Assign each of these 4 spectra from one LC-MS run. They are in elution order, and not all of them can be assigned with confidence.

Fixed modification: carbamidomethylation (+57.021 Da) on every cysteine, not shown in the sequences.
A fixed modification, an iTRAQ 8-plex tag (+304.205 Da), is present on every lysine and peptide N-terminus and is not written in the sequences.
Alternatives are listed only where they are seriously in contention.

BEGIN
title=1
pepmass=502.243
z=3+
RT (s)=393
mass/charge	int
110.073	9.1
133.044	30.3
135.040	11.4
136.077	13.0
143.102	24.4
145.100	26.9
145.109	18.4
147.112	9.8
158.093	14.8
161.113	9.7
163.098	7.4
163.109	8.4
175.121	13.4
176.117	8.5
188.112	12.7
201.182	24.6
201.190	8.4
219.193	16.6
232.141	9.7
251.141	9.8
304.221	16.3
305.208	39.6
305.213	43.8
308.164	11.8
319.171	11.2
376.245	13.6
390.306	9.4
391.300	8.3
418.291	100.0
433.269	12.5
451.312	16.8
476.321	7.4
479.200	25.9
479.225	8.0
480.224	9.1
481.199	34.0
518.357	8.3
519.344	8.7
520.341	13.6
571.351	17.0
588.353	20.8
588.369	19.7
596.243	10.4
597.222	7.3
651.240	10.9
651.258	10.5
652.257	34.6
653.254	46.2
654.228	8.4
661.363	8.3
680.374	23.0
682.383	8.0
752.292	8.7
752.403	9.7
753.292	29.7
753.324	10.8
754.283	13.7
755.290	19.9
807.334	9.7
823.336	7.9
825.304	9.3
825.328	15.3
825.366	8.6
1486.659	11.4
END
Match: LTCATGDCSGR via the M+3 peak (0.99)
Cleavages seen: 9 of 10
Annotated peaks: y1 (175.121), y2 (232.141), y3 (319.171), y4 (479.200), y6 (651.258), y7 (752.292), y8 (823.336), b1 (418.291), b2 (519.344), y1-NH3 (158.093), b3-H2O (661.363), a1 (390.306), immonium C(cam) (133.044), cleaved tag (305.213), y6 isotope (652.257), y6 2nd isotope (653.254), y7 isotope (753.292)

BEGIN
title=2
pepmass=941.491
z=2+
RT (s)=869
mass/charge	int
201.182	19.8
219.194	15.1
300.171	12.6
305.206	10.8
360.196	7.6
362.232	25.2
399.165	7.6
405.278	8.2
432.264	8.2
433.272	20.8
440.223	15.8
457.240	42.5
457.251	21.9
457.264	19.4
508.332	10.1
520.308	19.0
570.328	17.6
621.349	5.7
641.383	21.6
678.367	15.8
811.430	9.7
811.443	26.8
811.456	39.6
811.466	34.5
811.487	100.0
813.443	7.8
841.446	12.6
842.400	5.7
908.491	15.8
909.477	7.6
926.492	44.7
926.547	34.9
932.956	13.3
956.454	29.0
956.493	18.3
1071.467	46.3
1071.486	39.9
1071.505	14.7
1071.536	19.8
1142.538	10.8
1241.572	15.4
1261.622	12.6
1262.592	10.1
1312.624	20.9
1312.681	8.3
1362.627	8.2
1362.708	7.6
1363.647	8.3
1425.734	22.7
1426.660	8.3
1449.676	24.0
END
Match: GASTGYDN[Deamidated]AVALPAGGR (0.90)
Cleavages seen: 13 of 16
Annotated peaks: y4 (360.196), y5 (457.251), y6 (570.328), y7 (641.383), y9 (811.487), y10 (926.492), y13 (1261.622), y15 (1449.676), b1 (362.232), b2 (433.272), b3 (520.308), b4 (621.349), b5 (678.367), b6 (841.446), b7 (956.454), b8 (1071.486), b9 (1142.538), b10 (1241.572), b11 (1312.624), b12 (1425.734), y5-NH3 (440.223), y10-NH3 (909.477), a2 (405.278), a6 (813.443), prec-NH3²⁺ (932.956)

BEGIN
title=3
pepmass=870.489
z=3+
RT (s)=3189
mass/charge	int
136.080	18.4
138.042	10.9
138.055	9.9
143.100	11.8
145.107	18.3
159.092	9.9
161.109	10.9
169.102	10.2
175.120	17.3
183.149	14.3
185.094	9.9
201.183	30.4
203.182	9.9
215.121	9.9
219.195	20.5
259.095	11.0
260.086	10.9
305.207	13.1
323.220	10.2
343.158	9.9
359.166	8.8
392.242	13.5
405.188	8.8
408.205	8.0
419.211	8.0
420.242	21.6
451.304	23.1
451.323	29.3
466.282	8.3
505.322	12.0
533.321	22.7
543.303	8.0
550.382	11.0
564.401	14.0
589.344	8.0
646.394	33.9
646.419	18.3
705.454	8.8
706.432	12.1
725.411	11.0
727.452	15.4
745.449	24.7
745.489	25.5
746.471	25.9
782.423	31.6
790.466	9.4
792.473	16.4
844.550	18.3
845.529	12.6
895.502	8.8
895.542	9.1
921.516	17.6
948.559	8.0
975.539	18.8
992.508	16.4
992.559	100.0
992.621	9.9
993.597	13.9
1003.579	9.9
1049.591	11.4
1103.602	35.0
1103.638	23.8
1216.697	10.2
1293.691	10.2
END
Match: DILVVSGDLVSDVPLGAVAATHR via the M+1 peak (0.99)
Cleavages seen: 13 of 22 | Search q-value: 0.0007
Annotated peaks: y1 (175.120), y7 (725.411), y8 (782.423), y9 (895.502), y10 (992.559), y13 (1293.691), b1 (420.242), b2 (533.321), b3 (646.419), b4 (745.489), b5 (844.550), b8 (1103.638), b9 (1216.697), y10-NH3 (975.539), b4-H2O (727.452), a1 (392.242), a2 (505.322)

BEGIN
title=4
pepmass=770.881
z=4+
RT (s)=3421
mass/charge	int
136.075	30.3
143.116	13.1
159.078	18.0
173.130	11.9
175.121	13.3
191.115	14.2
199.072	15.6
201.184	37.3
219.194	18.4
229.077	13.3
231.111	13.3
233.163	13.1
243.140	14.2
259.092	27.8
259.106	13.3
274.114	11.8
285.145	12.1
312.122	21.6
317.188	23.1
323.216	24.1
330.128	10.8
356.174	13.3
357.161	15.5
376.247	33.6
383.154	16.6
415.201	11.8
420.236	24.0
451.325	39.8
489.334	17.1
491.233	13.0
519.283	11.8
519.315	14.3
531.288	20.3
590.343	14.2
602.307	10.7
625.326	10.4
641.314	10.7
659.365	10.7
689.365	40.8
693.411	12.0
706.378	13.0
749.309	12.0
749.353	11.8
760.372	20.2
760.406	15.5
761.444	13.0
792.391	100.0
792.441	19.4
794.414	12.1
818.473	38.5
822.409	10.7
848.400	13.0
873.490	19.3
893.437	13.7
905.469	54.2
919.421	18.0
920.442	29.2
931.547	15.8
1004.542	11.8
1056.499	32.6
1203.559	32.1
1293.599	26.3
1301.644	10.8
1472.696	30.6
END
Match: DVASDLVAFLNASPTAFHAVEEAMNR via the M+1 peak (0.65); or DVASDLVAFLN[Deamidated]ASPTAFHAVEEAMNR (0.25)
Deamidation and a 13C precursor both add about 1 Da.
Protein match: Aspartyl aminopeptidase (Ahy_B01g054211, A0A445ATI1) | Residues: 9-34 | Species: Arachis hypogaea
Annotated peaks (best match): y1 (175.121), y4 (491.233), y7 (848.400), y8 (919.421), y9 (1056.499), y10 (1203.559), y13 (1472.696), b1 (420.236), b2 (519.315), b3 (590.343), b5 (792.391), b7 (1004.542), y17-H2O²⁺ (920.442), b4-H2O (659.365), int. EEA (330.128), int. AFH (356.174)

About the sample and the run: Sample species: Arachis hypogaea. Proteomic identification and quantitation of peanut shells under different treatment conditions. Samples were iTRAQ-labelled, pooled into two multiplexed sets, and each set was separated into high-pH reversed-phase fractions analysed by LC-MS/MS. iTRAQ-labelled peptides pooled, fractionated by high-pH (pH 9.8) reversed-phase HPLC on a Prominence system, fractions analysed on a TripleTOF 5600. Sample details: run type: fraction series; material: shell; extract: high-pH reversed-phase peptide fraction; itraq channels: mixed treatment conditions. The proteins underwent trypsin digestion. Acquisition was done on TripleTOF 5600.